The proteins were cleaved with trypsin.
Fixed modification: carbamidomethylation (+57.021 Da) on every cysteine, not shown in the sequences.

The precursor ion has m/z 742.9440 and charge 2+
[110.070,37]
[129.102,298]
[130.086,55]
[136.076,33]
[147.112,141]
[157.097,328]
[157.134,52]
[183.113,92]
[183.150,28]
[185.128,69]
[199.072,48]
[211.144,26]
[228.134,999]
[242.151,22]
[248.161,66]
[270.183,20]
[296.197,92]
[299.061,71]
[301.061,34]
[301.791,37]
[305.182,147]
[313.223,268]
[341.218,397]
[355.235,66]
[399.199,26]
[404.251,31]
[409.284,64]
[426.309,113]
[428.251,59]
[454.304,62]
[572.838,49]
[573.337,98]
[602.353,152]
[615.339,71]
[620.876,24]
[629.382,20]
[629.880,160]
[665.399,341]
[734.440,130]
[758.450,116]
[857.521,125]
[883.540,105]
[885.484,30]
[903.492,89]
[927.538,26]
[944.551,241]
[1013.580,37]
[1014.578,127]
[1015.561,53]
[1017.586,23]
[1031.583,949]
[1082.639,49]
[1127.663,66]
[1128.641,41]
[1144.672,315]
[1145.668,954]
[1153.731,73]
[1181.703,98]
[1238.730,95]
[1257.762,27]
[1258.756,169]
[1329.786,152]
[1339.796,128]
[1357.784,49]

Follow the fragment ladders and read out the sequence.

The neutral mass calculated from the precursor m/z 742.9440 and charge 2+ is 1483.873 Da.

From a start of water plus a proton (19.018), the y ions read from the C-terminal end:
y1 147.112: +128.094 = K
y2 248.161: +101.049 = T
y3 305.182: +57.021 = G
y4 404.251: +99.069 = V
y6 602.353: +198.102 = a gap that may be P + T (this step gives no order)
y7 758.450: +156.097 = R
y8 857.521: +99.071 = V
y9 944.551: +87.030 = S
y10 1031.583: +87.032 = S
y11 1144.672: +113.089 = L/I
y12 1257.762: +113.090 = L/I
Taking the last y ion from MH+ leaves 227.12 = a gap that may be A + R, or L/I + N, or Q + V (this step gives no order)

b ions, from the N-terminus, starting at a proton (1.007):
b? 157.097: +156.090 = a gap that may be R, or G + V (this step gives no order)
b? 228.134: +71.037 = A
b? 341.218: +113.084 = L/I
b? 454.304: +113.086 = L/I
b? 883.540: +429.236 = unidentified residues

These singly charged ions give only part of the sequence: [156.090 Da]ALLSSVR[198.102 Da]VGTK. Read L as L or I.

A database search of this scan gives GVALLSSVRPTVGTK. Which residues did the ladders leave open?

GV accounts for the 156.090 gap (calc. 156.090).
PT accounts for the 198.102 gap (calc. 198.100).
The whole peptide comes to 1483.872 Da, against 1483.873 measured.

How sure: 0.99
Peak assignments: y1 +K = 147.112; y2 +T = 248.161; y3 +G = 305.182; y4 +V = 404.251; y6 +PT = 602.353; y7 +R = 758.450; y8 +V = 857.521; y9 +S = 944.551; y10 +S = 1031.583; y11 +L = 1144.672; y11(2+) = 572.838; y12 +L = 1257.762; y12(2+) = 629.382; b2 +GV = 157.097; b3 +A = 228.134; b4 +L = 341.218; b5 +L = 454.304; b9 = 883.540; y1-17 = 130.086; y9-17 = 927.538; y10-18 = 1013.580; y12-17(2+) = 620.876; a2 = 129.102; a4 = 313.223; a5 = 426.309; precursor-17(2+) = 734.440; internal AL-28 = 157.134; internal AL = 185.128